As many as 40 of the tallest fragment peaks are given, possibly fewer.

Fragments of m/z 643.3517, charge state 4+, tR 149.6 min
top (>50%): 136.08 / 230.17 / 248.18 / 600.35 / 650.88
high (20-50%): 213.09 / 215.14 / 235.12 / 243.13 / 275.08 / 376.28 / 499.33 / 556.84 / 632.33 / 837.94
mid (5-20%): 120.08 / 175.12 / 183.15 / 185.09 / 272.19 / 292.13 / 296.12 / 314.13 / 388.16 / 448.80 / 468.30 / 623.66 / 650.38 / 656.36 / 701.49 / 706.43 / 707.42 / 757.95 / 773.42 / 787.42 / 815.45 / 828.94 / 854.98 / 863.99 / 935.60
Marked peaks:
136.08  immonium Y
185.09  int. PD-CO
213.09  int. PD
215.14  a2
230.17  tag ion
243.13  b2
275.08  int. C(cam)N
296.12  int. TPD-H2O
314.13  int. TPD
376.28  y1
388.16  int. IC(cam)N
448.80  y3++
499.33  y4++
556.84  y5++
600.35  y6++
650.88  y7++
707.42  y8++
757.95  y9++
815.45  y10++
854.98  y11-H2O++
863.99  y11++
Best hit: LEIC(cam)NLTPDTLTSDTYK(tmt)K(tmt)
Probability correct: 99%
Modified residues: carbamidomethylation on C4, a TMT 6/10/11-plex tag on K17 and a TMT 6/10/11-plex tag on K18; Formula: C107[13C]8H190N24[15N]2O37S; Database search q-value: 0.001; Protein match: Calpain-2 catalytic subunit (CAPN2, P17655); Residues: 338-355; Residues whose order the peaks leave open: L1-E2, I3-T7, Y16-K17

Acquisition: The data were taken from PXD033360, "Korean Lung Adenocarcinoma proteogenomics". Sample origin: Homo sapiens. Sample details: material: lung tissue; clinical group: never-smoker lung adenocarcinoma without EGFR or ALK alteration; extract: tryptic peptides, high-pH reversed-phase fraction, global proteome; fraction: 12. Enzymatic digestion was performed using trypsin. MS instrument: Q Exactive | fragmentation: HCD.